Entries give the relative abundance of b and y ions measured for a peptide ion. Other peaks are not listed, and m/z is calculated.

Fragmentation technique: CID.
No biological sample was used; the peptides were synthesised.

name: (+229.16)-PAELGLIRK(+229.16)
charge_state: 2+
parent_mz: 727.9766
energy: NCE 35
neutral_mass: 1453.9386
mass,Height,assignment
376.276,100,y1
398.260,28,b2
408.287,1,y5^2+
464.829,55,y6^2+
527.303,88,b3
529.350,4,y7^2+
532.377,16,y2
540.342,13,b8^2+
564.869,3,y8^2+
640.387,77,b4
645.461,17,y3
697.408,58,b5
758.545,7,y4
810.492,28,b6
815.566,53,y5
923.576,32,b7
928.651,86,y6
1057.693,22,y7
1079.677,66,b8
1128.730,15,y8
END

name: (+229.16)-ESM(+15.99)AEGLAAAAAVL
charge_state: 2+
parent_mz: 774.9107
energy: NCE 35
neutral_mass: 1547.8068
mass,Height,assignment
515.319,50,y6
756.461,100,y9
END

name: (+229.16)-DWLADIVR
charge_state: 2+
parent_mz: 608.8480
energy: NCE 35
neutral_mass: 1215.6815
mass,Height,assignment
175.119,4,y1
274.187,2,y2
343.713,6,y6^2+
345.197,15,b1
387.271,60,y3
436.753,1,y7^2+
502.298,6,y4
531.276,11,b2
573.336,14,y5
644.361,16,b3
686.420,7,y6
715.398,10,b4
830.425,100,b5
872.499,24,y7
943.509,18,b6
1042.577,11,b7
END

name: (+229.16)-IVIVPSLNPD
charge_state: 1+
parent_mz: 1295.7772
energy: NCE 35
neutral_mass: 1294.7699
mass,Height,assignment
442.323,17,b2
555.407,43,b3
642.309,8,y6
654.475,100,b4
741.378,5,y7
751.528,2,b5
838.560,10,b6
854.462,1,y8
951.644,15,b7
953.530,2,y9
1065.687,71,b8
1162.740,10,b9
END

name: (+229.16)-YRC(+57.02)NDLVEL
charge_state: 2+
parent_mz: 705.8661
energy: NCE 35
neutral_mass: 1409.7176
mass,Height,assignment
412.208,2,b4^2+
469.721,64,b5^2+
526.263,25,b6^2+
549.335,1,b2
575.797,47,b7^2+
640.319,100,b8^2+
938.435,4,b5
1018.499,1,y8
1051.519,6,b6
1150.588,11,b7
END

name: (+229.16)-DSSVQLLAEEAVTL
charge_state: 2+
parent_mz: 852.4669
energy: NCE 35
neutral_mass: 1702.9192
mass,Height,assignment
345.197,23,b1
532.298,8,y5
618.330,15,b4
661.340,23,y6
732.377,23,y7
746.388,31,b5
859.472,15,b6
958.546,15,y9
972.556,100,b7
1043.593,62,b8
1086.604,8,y10
1172.636,23,b9
1301.679,15,b10
1359.737,8,y13
1372.716,15,b11
END

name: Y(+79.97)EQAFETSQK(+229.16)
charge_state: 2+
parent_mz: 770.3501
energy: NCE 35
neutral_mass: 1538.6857
mass,Height,assignment
373.080,14,b2
376.276,45,y1
411.232,1,y5^2+
484.766,1,y6^2+
501.138,21,b3
504.334,26,y2
520.285,6,y7^2+
572.175,43,b4
584.314,31,y8^2+
591.366,49,y3
648.835,5,y9^2+
692.414,93,y4
719.244,55,b5
821.457,100,y5
848.286,42,b6
949.334,23,b7
968.525,71,y6
1036.366,10,b8
1039.562,38,y7
1164.425,23,b9
1167.621,3,y8
END

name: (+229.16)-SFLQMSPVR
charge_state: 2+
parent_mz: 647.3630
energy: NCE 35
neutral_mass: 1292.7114
mass,Height,assignment
229.640,2,y4^2+
274.187,3,y2
317.202,20,b1
371.240,16,y3
458.272,19,y4
464.271,30,b2
489.265,20,y8^2+
577.355,34,b3
589.313,26,y5
705.413,59,b4
717.371,27,y6
830.455,32,y7
836.454,43,b5
923.486,100,b6
977.524,37,y8
1020.539,2,b7
1119.607,51,b8
END

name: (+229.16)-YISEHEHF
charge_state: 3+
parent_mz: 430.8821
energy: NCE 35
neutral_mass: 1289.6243
mass,Height,assignment
166.086,36,y1
285.127,21,y4^2+
303.145,9,y2
349.648,3,y5^2+
393.234,24,b1
449.706,3,y7^2+
494.750,67,b6^2+
506.318,25,b2
563.280,100,b7^2+
569.247,18,y4
593.350,13,b3
698.289,4,y5
722.392,18,b4
785.321,3,y6
859.451,3,b5
988.494,10,b6
END

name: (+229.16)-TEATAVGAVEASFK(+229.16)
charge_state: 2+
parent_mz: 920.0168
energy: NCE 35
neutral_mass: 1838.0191
mass,Height,assignment
331.218,8,b1
376.276,27,y1
460.260,24,b2
523.344,18,y2
531.298,19,b3
604.348,8,y10^2+
610.376,25,y3
632.345,30,b4
681.413,41,y4
690.390,1,y12^2+
703.382,63,b5
754.912,1,y13^2+
802.451,75,b6
810.456,32,y5
859.472,32,b7
909.524,15,y6
930.509,25,b8
980.561,16,y7
1029.578,25,b9
1037.583,100,y8
1136.651,35,y9
1158.620,27,b10
1207.688,23,y10
1229.657,11,b11
1308.736,18,y11
1316.690,8,b12
1379.773,14,y12
1463.758,3,b13
1508.816,5,y13
END

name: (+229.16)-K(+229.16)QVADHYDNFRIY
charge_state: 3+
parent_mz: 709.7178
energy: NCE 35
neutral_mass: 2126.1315
mass,Height,assignment
294.218,4,b1^2+
299.671,1,y4^2+
358.247,8,b2^2+
407.781,13,b3^2+
443.300,10,b4^2+
451.266,6,y3
495.738,3,y7^2+
500.813,100,b5^2+
564.267,9,y8^2+
569.343,18,b6^2+
587.428,11,b1
598.335,6,y4
621.781,3,y9^2+
650.874,15,b7^2+
657.299,11,y10^2+
712.378,7,y5
715.487,2,b2
765.409,6,b9^2+
770.863,4,y12^2+
814.555,4,b3
827.405,13,y6
838.943,11,b10^2+
885.592,17,b4
916.994,5,b11^2+
973.536,4,b12^2+
990.468,14,y7
1000.619,12,b5
1127.527,39,y8
1242.554,3,y9
1313.591,3,y10
END

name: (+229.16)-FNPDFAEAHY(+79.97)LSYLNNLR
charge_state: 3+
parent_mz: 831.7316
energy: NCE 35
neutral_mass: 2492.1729
mass,Height,assignment
288.203,3,y2
315.190,3,y5^2+
377.239,5,b1
402.246,5,y3
440.238,1,y7^2+
491.282,13,b2
516.289,18,y4
588.334,3,b3
618.295,2,y9^2+
629.373,50,y5
686.824,30,y10^2+
703.361,63,b4
722.343,37,y11^2+
751.321,100,b10^2+
786.864,12,y12^2+
792.436,32,y6
807.863,44,b11^2+
822.383,8,y13^2+
850.430,13,b5
851.379,18,b12^2+
879.468,48,y7
895.917,51,y14^2+
921.467,17,b6
932.911,9,b13^2+
953.430,4,y15^2+
989.453,11,b14^2+
992.552,60,y8
1001.957,9,y16^2+
1046.474,4,b15^2+
1050.509,49,b7
1058.978,2,y17^2+
1103.496,13,b16^2+
1121.547,57,b8
1160.038,9,b17^2+
1235.582,37,y9
1258.605,1,b9
1372.641,9,y10
1443.678,3,y11
END

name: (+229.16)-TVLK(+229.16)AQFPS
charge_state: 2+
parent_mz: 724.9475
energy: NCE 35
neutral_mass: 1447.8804
mass,Height,assignment
331.218,4,b1
350.171,2,y3
430.286,5,b2
450.818,9,b4^2+
486.336,7,b5^2+
543.370,4,b3
549.267,4,y5
550.366,56,b6^2+
623.900,100,b7^2+
672.426,6,b8^2+
900.628,4,b4
906.525,6,y6
971.665,4,b5
1019.609,6,y7
1099.724,7,b6
1118.677,4,y8
1246.792,5,b7
END

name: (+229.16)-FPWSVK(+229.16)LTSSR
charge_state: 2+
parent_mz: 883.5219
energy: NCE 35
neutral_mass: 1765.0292
mass,Height,assignment
349.183,17,y3
377.239,33,b1
450.231,2,y4
474.291,2,b2
553.840,1,y8^2+
563.315,4,y5
602.368,4,b6^2+
646.880,2,y9^2+
658.910,3,b7^2+
660.371,5,b3
695.406,60,y10^2+
709.434,4,b8^2+
747.403,5,b4
752.950,4,b9^2+
796.466,7,b10^2+
846.471,4,b5
920.573,7,y6
1019.641,4,y7
1106.673,8,y8
1203.729,5,b6
1292.752,4,y9
1316.813,3,b7
1389.805,100,y10
1504.893,1,b9
1591.925,6,b10
END